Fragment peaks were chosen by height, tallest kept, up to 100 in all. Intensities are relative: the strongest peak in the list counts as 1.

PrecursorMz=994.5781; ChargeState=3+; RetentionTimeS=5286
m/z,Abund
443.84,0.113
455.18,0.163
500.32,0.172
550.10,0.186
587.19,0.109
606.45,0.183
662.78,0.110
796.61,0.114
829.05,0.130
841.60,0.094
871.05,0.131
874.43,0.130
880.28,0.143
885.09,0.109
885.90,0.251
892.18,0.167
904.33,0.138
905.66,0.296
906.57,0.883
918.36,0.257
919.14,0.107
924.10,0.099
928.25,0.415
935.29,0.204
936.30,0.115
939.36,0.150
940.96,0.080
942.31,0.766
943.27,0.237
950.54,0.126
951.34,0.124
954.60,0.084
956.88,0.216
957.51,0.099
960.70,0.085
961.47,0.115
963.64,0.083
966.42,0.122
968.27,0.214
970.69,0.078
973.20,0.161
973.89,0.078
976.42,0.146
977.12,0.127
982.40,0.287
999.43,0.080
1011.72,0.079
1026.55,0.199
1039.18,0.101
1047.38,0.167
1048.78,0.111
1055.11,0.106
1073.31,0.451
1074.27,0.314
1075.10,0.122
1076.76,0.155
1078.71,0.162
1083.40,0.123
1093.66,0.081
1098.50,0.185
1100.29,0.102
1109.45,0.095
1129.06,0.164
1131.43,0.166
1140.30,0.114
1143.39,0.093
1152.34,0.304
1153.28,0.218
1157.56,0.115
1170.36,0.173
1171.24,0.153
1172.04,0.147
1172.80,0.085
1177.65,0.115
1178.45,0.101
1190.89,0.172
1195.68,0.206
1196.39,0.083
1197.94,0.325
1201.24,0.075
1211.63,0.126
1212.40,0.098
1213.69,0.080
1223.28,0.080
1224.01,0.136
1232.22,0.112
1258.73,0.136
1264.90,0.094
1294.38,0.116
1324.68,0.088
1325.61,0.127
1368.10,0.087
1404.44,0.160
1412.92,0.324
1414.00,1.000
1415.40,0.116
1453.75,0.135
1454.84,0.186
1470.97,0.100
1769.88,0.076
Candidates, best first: {"(+229.16)-K(+229.16)GEILVIIEK(+229.16)PEEQ(-17.03)WWSAR": "65%"}
Precursor neutral mass: 2980.712 Da
Ion assignments: 906.57 = b10++, 942.31 = y13++, 1197.94 = y18++, 885.90 = y12++, 550.10 = b6++, 606.45 = b7++, 500.32 = b5++, 1404.44 = b18++, 1453.75 = b9, 1325.61 = b16++, 1211.63 = b7, 443.84 = b4++, 1232.22 = b15++, 1048.78 = y15++, 954.60 = b11++, 1223.28 = b15-H2O++

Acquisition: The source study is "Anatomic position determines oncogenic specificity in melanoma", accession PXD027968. Sampled organism(s): Homo sapiens. The sample: strain: WM3918; material: melanoma cells; genotype: CRKL overexpression; extract: anti-V5 immunoprecipitation; multiplexed groups: V5-tagged CRKL bait (6 replicates) and untagged CRKL control (5 replicates). Enzymatic digestion was performed using trypsin. Instrument used: Orbitrap Fusion Lumos. Fragmentation used: CID. Fragment tolerance: 0.5 m/z.